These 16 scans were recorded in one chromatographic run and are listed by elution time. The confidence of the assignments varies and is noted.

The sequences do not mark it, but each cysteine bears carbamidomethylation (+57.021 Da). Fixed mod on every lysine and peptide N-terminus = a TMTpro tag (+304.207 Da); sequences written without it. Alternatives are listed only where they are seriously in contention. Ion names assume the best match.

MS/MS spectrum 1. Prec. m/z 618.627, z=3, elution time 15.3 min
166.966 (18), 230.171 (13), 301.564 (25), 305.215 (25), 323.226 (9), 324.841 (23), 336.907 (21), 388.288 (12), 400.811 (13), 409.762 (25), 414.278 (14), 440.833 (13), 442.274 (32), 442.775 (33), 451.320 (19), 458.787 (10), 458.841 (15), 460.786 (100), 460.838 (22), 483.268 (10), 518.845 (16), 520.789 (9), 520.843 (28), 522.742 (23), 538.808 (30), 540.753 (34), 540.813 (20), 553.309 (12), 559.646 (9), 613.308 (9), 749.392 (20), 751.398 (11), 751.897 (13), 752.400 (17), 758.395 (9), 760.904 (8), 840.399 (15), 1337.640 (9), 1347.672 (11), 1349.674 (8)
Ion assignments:
m/z 451.320: y1
m/z 409.762: y4(2+)
m/z 442.274: b1
m/z 414.278: a1
m/z 305.215: tag ion
What it could be:
- HMS[Phospho]ES[Phospho]PNRK 0.90
Modifications: phosphorylation on S3 and phosphorylation on S5
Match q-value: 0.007
Observed mass: 1852.859 Da
Order not shown by the fragments: M2-S5, P6-R8

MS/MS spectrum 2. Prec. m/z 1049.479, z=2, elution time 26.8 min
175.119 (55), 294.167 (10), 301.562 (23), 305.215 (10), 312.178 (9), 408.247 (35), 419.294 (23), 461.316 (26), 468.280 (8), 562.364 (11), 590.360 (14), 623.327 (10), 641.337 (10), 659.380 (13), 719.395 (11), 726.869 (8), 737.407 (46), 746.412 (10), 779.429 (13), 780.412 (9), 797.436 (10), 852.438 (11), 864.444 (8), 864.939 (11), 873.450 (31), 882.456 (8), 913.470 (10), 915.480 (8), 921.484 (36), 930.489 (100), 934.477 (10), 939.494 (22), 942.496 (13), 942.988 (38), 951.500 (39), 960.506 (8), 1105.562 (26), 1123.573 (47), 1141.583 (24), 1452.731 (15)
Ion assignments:
m/z 175.119: y1
m/z 468.280: y3
m/z 461.316: b1
m/z 590.360: b2
m/z 779.429: y6-H3PO4
m/z 659.380: b3-H2O
m/z 746.412: b4-H3PO4
m/z 1123.573: b7-H3PO4
m/z 562.364: a2
m/z 305.215: tag ion
What it could be:
- RESS[Phospho]VYDIS[Phospho]EHRR 0.55
- RES[Phospho]SVYDIS[Phospho]EHRR 0.30
- RESS[Phospho]VY[Phospho]DISEHRR 0.05
These differ only in where the modification sits.
Observed mass: 2096.943 Da

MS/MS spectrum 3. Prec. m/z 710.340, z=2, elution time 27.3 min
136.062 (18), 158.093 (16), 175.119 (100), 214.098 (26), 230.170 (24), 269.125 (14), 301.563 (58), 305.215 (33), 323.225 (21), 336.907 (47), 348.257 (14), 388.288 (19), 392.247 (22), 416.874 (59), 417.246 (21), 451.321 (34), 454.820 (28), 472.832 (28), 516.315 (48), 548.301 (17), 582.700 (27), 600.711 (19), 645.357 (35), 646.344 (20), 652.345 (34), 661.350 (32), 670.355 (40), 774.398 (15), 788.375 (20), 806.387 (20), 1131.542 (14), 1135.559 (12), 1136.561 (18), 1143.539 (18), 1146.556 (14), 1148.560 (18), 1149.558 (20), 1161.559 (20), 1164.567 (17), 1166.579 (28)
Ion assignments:
m/z 175.119: y1
m/z 417.246: y3
m/z 516.315: y4
m/z 645.357: y5
m/z 774.398: y6
m/z 392.247: b1
m/z 158.093: y1-NH3
m/z 548.301: b3-H3PO4
m/z 806.387: b5-H3PO4
m/z 661.350: prec-H3PO4(2+)
m/z 305.215: tag ion
What it could be:
- SSS[Phospho]EEVLER 0.65
- SS[Phospho]SEEVLER 0.30
These differ only in where the modification sits.
Observed mass: 1418.665 Da

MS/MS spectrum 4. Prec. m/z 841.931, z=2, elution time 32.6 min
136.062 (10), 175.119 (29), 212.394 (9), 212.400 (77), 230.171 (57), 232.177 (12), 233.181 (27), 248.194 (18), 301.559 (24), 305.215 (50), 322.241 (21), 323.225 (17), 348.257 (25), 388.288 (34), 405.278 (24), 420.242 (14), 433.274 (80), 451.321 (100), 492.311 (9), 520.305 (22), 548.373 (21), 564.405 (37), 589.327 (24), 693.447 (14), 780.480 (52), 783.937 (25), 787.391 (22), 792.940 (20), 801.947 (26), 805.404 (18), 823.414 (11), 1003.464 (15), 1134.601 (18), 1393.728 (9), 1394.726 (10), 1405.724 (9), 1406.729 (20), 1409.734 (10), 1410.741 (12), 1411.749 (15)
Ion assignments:
m/z 451.321: y1
m/z 564.405: y2
m/z 693.447: y3
m/z 780.480: y4
m/z 433.274: b1
m/z 520.305: b2
m/z 589.327: b3-H3PO4
m/z 805.404: b5-H3PO4
m/z 405.278: a1
m/z 492.311: a2
m/z 792.940: prec-H3PO4(2+)
m/z 305.215: tag ion
What it could be:
- QSS[Phospho]TDSELK 0.85
- QSST[Phospho]DSELK 0.10
These differ only in where the modification sits.
Modifications: phosphorylation on S3
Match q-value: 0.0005
Observed mass: 1681.847 Da
Order not shown by the fragments: S3-D5

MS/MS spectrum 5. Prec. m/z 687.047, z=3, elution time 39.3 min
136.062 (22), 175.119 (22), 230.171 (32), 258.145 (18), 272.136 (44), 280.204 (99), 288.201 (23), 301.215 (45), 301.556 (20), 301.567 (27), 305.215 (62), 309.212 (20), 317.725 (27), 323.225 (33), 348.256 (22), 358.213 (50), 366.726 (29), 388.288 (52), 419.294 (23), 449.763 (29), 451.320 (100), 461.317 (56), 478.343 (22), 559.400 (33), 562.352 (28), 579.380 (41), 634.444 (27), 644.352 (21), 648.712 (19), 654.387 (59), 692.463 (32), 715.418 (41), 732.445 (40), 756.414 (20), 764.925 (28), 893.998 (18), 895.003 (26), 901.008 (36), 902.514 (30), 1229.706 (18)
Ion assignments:
m/z 451.320: y1
m/z 579.380: y2
m/z 692.463: y3
m/z 461.317: b1
m/z 309.212: b2(2+)
m/z 732.445: b3
m/z 366.726: b3(2+)
m/z 562.352: y2-NH3
m/z 1229.706: y8-H3PO4
m/z 715.418: b3-NH3
m/z 358.213: b3-NH3(2+)
m/z 449.763: b5-H3PO4(2+)
m/z 654.387: prec-H3PO4(3+)
m/z 305.215: tag ion
What it could be:
- RRDPS[Phospho]LEEIQK 0.99
Modifications: phosphorylation on S5
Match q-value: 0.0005
Observed mass: 2058.119 Da
Order not shown by the fragments: P4-E8

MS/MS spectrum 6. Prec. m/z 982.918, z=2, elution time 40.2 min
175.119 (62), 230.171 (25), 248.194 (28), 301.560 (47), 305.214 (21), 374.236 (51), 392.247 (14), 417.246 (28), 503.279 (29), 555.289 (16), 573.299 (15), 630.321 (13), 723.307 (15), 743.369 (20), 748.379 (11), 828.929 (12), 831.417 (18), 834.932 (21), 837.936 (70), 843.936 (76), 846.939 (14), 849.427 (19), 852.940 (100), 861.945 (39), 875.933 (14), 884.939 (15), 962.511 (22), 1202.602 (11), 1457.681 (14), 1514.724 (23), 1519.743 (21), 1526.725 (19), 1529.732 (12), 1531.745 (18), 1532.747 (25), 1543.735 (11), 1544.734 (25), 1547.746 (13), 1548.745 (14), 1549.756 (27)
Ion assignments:
m/z 175.119: y1
m/z 417.246: y3
m/z 573.299: y5-H3PO4
m/z 503.279: b2-H3PO4
m/z 748.379: b5-H3PO4
m/z 849.427: b6-H3PO4
m/z 962.511: b7-H3PO4
m/z 305.214: tag ion
What it could be:
- S[Phospho]ETGSTISM[Oxidation]SS[Phospho]LER 0.40
- SET[Phospho]GSTISM[Oxidation]SS[Phospho]LER 0.15
- S[Phospho]ETGSTISM[Oxidation]S[Phospho]SLER 0.15
- SETGS[Phospho]TISM[Oxidation]SS[Phospho]LER 0.10
These differ only in where the modification sits.
Observed mass: 1963.821 Da

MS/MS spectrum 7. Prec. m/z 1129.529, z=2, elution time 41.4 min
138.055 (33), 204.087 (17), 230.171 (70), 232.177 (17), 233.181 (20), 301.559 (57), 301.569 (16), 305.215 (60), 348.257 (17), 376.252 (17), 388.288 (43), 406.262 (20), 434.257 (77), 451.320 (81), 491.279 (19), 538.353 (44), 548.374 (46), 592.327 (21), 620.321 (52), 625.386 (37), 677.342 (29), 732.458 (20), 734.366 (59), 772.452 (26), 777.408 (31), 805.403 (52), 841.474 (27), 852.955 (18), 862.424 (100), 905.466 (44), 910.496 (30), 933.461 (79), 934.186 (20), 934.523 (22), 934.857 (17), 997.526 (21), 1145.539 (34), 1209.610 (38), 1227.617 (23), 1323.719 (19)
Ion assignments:
m/z 451.320: y1
m/z 538.353: y2
m/z 625.386: y3
m/z 772.452: y4
m/z 434.257: b1
m/z 491.279: b2
m/z 620.321: b3
m/z 677.342: b4
m/z 734.366: b5
m/z 805.403: b6
m/z 862.424: b7
m/z 933.461: b8
m/z 1145.539: b10
m/z 841.474: y5-H3PO4
m/z 1227.617: y9-H3PO4
m/z 406.262: a1
m/z 592.327: a3
m/z 777.408: a6
m/z 905.466: a8
m/z 305.215: tag ion
What it could be:
- EGEGGAGAPDSSS[Phospho]FSSK 0.75
- EGEGGAGAPDS[Phospho]SSFSSK 0.10
- EGEGGAGAPDSS[Phospho]SFSSK 0.10
These differ only in where the modification sits.
Observed mass: 2257.043 Da

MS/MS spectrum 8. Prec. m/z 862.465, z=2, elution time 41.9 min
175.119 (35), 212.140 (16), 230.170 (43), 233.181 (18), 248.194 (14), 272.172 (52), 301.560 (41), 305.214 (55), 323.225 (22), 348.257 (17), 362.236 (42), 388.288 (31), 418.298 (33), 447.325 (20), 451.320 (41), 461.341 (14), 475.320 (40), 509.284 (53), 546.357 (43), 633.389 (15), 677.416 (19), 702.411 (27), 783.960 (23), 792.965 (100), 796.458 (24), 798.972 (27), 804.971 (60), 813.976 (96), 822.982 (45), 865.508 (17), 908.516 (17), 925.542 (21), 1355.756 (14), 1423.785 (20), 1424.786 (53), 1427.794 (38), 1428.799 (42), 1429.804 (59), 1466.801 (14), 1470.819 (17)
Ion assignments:
m/z 175.119: y1
m/z 272.172: y2
m/z 362.236: b1
m/z 475.320: b2
m/z 546.357: b3
m/z 633.389: b4
m/z 702.411: b5-H3PO4
m/z 447.325: a2
m/z 305.214: tag ion
What it could be:
- GLASS[Phospho]PTGGALRPR 0.80
- GLASSPT[Phospho]GGALRPR 0.15
These differ only in where the modification sits.
Observed mass: 1722.915 Da

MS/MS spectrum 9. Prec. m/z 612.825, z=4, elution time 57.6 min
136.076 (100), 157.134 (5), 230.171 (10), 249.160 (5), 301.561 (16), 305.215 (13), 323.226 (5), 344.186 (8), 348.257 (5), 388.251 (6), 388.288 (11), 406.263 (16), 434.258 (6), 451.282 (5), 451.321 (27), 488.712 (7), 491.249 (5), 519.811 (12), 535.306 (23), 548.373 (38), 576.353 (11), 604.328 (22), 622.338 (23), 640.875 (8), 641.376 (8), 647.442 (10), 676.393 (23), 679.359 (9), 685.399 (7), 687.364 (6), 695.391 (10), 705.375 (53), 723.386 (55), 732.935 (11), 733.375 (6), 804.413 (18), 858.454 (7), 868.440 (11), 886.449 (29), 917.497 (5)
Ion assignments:
m/z 451.321: y1
m/z 548.373: y2
m/z 406.263: b1
m/z 535.306: b2
m/z 622.338: b3
m/z 723.386: b4
m/z 886.449: b5
m/z 451.282: y5-H3PO4(2+)
m/z 519.811: y6-H3PO4(2+)
m/z 576.353: y7-H3PO4(2+)
m/z 640.875: y8-H3PO4(2+)
m/z 676.393: y9-H3PO4(2+)
m/z 732.935: y10-H3PO4(2+)
m/z 604.328: b3-H2O
m/z 705.375: b4-H2O
m/z 868.440: b5-H2O
m/z 858.454: b12-H2O(2+)
m/z 695.391: a4
m/z 136.076: imm Y
m/z 305.215: tag ion
m/z 641.376: y8-H3PO4(2+)+i
What it could be:
- TESTYLAEIHRQS[Phospho]PK 0.99
Modifications: phosphorylation on S13
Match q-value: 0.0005
Observed mass: 2447.271 Da
Order not shown by the fragments: L6-S13

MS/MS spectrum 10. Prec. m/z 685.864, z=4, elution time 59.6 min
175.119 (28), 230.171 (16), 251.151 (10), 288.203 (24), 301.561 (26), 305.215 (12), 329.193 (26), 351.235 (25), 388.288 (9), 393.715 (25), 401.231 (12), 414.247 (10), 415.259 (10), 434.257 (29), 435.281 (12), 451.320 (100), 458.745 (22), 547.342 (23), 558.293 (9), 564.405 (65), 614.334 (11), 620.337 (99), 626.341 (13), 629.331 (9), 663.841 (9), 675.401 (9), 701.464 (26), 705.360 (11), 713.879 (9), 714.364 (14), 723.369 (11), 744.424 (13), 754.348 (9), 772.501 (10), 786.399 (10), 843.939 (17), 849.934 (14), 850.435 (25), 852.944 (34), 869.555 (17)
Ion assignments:
m/z 451.320: y1
m/z 564.405: y2
m/z 701.464: y3
m/z 351.235: y3(2+)
m/z 772.501: y4
m/z 869.555: y5
m/z 435.281: y5(2+)
m/z 401.231: b5-H3PO4(2+)
m/z 458.745: b6-H3PO4(2+)
m/z 629.331: b9-H3PO4(2+)
m/z 723.369: b11-H3PO4(2+)
m/z 843.939: b13-H3PO4(2+)
m/z 305.215: tag ion
What it could be:
- SRPSS[Phospho]DLNNSTLQSPAHLK 0.55
- S[Phospho]RPSSDLNNSTLQSPAHLK 0.25
- SRPS[Phospho]SDLNNSTLQSPAHLK 0.20
These differ only in where the modification sits.
Observed mass: 2739.427 Da

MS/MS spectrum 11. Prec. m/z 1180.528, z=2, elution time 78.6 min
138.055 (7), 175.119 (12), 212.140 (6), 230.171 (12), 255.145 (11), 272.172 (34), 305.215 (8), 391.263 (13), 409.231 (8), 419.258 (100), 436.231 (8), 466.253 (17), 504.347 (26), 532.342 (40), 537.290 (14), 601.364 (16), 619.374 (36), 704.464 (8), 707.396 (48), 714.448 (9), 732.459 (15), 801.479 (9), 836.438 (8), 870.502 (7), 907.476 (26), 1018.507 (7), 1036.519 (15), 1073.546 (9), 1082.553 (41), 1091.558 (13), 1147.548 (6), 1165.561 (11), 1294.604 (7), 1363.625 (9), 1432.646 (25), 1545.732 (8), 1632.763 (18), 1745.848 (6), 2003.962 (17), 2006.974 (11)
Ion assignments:
m/z 175.119: y1
m/z 272.172: y2
m/z 409.231: y3
m/z 466.253: y4
m/z 537.290: y5
m/z 707.396: y7
m/z 836.438: y8
m/z 907.476: y9
m/z 1036.519: y10
m/z 1165.561: y11
m/z 1294.604: y12
m/z 419.258: b1
m/z 532.342: b2
m/z 619.374: b3
m/z 732.459: b4
m/z 255.145: y2-NH3
m/z 1018.507: y10-H2O
m/z 1147.548: y11-H2O
m/z 1363.625: y13-H3PO4
m/z 601.364: b3-H2O
m/z 714.448: b4-H2O
m/z 801.479: b5-H3PO4
m/z 391.263: a1
m/z 504.347: a2
m/z 704.464: a4
m/z 305.215: tag ion
What it could be:
- NISLS[Phospho]S[Phospho]EEEAEGLAGHPR 0.99
Modifications: phosphorylation on S5 and phosphorylation on S6
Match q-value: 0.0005
Observed mass: 2359.041 Da
Order not shown by the fragments: G12-L13

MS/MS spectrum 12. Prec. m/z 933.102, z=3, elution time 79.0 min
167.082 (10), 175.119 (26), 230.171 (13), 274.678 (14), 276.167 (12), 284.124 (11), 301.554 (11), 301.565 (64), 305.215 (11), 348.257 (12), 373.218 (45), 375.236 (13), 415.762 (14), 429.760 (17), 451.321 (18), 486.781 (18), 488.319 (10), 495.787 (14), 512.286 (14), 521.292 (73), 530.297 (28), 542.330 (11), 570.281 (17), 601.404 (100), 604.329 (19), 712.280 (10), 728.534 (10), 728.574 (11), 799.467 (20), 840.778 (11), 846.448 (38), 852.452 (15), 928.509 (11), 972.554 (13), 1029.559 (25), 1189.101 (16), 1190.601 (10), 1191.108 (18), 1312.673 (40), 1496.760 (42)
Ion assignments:
m/z 175.119: y1
m/z 276.167: y2
m/z 375.236: y3
m/z 488.319: y4
m/z 601.404: y5
m/z 274.678: b2(2+)
m/z 799.467: y7-CH4SO
m/z 846.448: y7-NH3
m/z 928.509: y8-CH4SO
m/z 1029.559: y9-CH4SO
m/z 1312.673: y12-CH4SO
m/z 1496.760: y14-CH4SO
m/z 373.218: b4-H3PO4(2+)
m/z 429.760: b5-H3PO4(2+)
m/z 972.554: b6-H3PO4
m/z 486.781: b6-H3PO4(2+)
m/z 570.281: b7-H3PO4(2+)
m/z 284.124: int. PGE
m/z 305.215: tag ion
What it could be:
- SRQS[Phospho]LNS[Phospho]PSPGETEM[Oxidation]DLLVTR 0.40
- SRQS[Phospho]LNSPSPGET[Phospho]EM[Oxidation]DLLVTR 0.25
- SRQS[Phospho]LNSPS[Phospho]PGETEM[Oxidation]DLLVTR 0.25
These differ only in where the modification sits.
Observed mass: 2796.284 Da

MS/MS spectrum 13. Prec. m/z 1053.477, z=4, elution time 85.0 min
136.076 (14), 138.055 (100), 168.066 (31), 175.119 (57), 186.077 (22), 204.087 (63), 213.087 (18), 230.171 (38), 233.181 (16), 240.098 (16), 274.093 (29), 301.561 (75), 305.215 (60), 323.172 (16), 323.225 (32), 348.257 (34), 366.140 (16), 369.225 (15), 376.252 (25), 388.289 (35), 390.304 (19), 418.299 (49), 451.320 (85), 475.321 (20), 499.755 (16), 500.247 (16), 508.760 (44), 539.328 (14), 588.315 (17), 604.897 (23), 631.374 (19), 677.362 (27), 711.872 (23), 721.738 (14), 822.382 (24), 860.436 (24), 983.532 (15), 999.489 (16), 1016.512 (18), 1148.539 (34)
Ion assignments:
m/z 175.119: y1
m/z 1016.512: y8
m/z 508.760: y8(2+)
m/z 1148.539: y20(2+)
m/z 677.362: b6(2+)
m/z 999.489: y8-NH3
m/z 499.755: y8-H2O(2+)
m/z 500.247: y8-NH3(2+)
m/z 711.872: b7-H3PO4(2+)
m/z 136.076: imm Y
m/z 305.215: tag ion
What it could be:
- KQEEDDS[Phospho]LS[Phospho]DAGTYTIETEAQDQEVEEARR 0.40
Observed mass: 4209.879 Da

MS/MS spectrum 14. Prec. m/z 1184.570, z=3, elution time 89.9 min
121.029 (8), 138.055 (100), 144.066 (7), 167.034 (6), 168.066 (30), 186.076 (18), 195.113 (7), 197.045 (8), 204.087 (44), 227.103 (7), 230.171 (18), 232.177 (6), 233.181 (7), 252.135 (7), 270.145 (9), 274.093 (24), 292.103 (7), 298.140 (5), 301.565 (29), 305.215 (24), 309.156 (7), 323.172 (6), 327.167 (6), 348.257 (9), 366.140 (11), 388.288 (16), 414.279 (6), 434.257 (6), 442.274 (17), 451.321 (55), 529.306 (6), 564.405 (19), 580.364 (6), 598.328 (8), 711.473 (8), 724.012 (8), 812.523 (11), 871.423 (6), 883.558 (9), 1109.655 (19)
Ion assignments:
m/z 451.321: y1
m/z 564.405: y2
m/z 711.473: y3
m/z 812.523: y4
m/z 883.558: y5
m/z 1109.655: y7
m/z 442.274: b1
m/z 529.306: b2
m/z 598.328: b3-H2O
m/z 871.423: b6-H2O
m/z 414.279: a1
m/z 252.135: int. PAT-H2O
m/z 270.145: int. PAT
m/z 298.140: int. PEA
m/z 327.167: int. PATG
m/z 305.215: tag ion
What it could be:
- HSSTGDSVGGAT[Phospho]PATGSVSGESEPEATFLK 0.20
- HSS[Phospho]TGDSVGGATPATGSVSGESEPEATFLK 0.15
- HSSTGDSVGGATPATGSVSGES[Phospho]EPEATFLK 0.10
- HSSTGDSVGGATPATGSVS[Phospho]GESEPEATFLK 0.10
These differ only in where the modification sits.
Observed mass: 3550.688 Da

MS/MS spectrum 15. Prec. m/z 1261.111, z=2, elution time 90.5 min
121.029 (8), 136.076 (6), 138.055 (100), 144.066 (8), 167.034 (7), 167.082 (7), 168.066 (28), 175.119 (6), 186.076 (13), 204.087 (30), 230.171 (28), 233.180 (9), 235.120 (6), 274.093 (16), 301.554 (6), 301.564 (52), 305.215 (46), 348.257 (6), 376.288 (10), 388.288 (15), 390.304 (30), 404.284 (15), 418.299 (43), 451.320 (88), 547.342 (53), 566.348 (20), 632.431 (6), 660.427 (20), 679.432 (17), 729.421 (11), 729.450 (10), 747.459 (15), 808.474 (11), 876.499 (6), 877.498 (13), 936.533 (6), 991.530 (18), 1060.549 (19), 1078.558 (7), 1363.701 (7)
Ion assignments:
m/z 451.320: y1
m/z 566.348: y2
m/z 679.432: y3
m/z 808.474: y4
m/z 936.533: y5
m/z 1363.701: y9
m/z 418.299: b1
m/z 547.342: b2
m/z 660.427: b3
m/z 747.459: b4
m/z 876.499: b5
m/z 991.530: b6
m/z 729.450: b4-H2O
m/z 1060.549: b7-H3PO4
m/z 390.304: a1
m/z 632.431: a3
m/z 305.215: tag ion
What it could be:
- LELSEDS[Phospho]PNSEQELDK 0.90
- LELSEDSPNS[Phospho]EQELDK 0.10
These differ only in where the modification sits.
Modifications: phosphorylation on S7
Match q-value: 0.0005
Observed mass: 2520.207 Da
Order not shown by the fragments: P8-E11

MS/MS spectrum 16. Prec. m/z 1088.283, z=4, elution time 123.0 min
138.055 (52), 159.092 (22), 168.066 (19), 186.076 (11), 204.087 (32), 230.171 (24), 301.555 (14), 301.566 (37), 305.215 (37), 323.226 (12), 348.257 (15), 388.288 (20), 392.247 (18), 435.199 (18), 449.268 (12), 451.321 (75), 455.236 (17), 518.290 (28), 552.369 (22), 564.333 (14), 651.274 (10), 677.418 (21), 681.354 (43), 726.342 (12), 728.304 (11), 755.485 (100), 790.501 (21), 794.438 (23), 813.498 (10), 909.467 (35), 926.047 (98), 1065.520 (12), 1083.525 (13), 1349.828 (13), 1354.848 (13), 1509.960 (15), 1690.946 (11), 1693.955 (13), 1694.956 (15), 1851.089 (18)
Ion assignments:
m/z 451.321: y1
m/z 1509.960: y7
m/z 755.485: y7(2+)
m/z 1851.089: y10
m/z 926.047: y10(2+)
m/z 392.247: b1
m/z 449.268: b2
m/z 518.290: b3-H3PO4
m/z 681.354: b4-H3PO4
m/z 794.438: b5-H3PO4
m/z 726.342: int. PEDIRD
m/z 159.092: imm W
m/z 305.215: tag ion
What it could be:
- SGS[Phospho]YLNS[Phospho]SINSAWSEHSLDPEDIRDELKK 0.20
- SGS[Phospho]YLNSS[Phospho]INSAWSEHSLDPEDIRDELKK 0.15
- SGS[Phospho]YLNSSINSAWS[Phospho]EHSLDPEDIRDELKK 0.15
- SGS[Phospho]YLNSSINS[Phospho]AWSEHSLDPEDIRDELKK 0.15
These differ only in where the modification sits.
Observed mass: 4349.103 Da

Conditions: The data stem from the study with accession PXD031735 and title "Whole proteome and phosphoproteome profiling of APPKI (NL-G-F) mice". The biological source of the sample is Mus musculus. Brain proteome and phosphoproteome of APP knock-in (NL-G-F) mice were profiled with TMT labelling and compared with wild type controls to understand molecular changes in amyloid pathology. Conditions of this sample: material: brain. Digest: trypsin. Instrument: Q Exactive HF, HCD.